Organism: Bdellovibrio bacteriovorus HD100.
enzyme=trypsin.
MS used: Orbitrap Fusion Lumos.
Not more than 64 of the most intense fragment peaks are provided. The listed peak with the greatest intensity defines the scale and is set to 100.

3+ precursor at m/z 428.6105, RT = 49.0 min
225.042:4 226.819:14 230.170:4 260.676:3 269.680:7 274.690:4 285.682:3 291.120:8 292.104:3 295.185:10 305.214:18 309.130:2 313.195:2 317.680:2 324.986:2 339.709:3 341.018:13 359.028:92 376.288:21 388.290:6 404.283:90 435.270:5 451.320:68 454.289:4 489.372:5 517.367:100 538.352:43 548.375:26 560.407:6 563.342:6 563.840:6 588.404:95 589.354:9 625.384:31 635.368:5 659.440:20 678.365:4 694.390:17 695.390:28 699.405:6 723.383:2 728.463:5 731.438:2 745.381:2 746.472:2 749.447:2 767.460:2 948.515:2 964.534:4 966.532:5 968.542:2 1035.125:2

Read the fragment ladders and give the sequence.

The precursor ion (m/z 428.6105, charge 3+) has a neutral mass of 1282.810 Da.

The y ladder begins at 19.018 (water plus a proton) and is read from the C-terminus:
y1 451.320: +432.302 = K(+304.21)
y2 538.352: +87.032 = S
y3 625.384: +87.032 = S
y5 767.460: +142.076 = a gap consistent with A + A
Delta mass, final y ion to intact peptide (MH+): 516.36 = a mass that would fit L/I + V, after taking off the terminal +304.21

We read the b series from the N-terminus, starting from a proton (1.007):
b1 404.283: +403.276 = V with the terminal +304.21
b2 517.367: +113.084 = L/I
b3 588.404: +71.037 = A
b4 659.440: +71.036 = A
b5 746.472: +87.032 = S
From: last b ion; to: whole peptide (MH+ - H2O); difference: 519.33 = a mass that would fit K(+304.21) + S

Matched peptide: (tmtpro)-VIAASSK(tmtpro). Calculated mass: 1282.811 Da. Note that the steps do not separate L from I.

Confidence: confident
Marked peaks: 451.320 is y1; 538.352 is y2; 269.680 is y2(2+); 625.384 is y3; 313.195 is y3(2+); 767.460 is y5; 404.283 is b1; 517.367 is b2; 588.404 is b3; 659.440 is b4; 746.472 is b5; 260.676 is y2-18(2+); 339.709 is y4-18(2+); 749.447 is y5-18; 728.463 is b5-18; 376.288 is a1; 489.372 is a2; 560.407 is a3; 305.214 is intact tag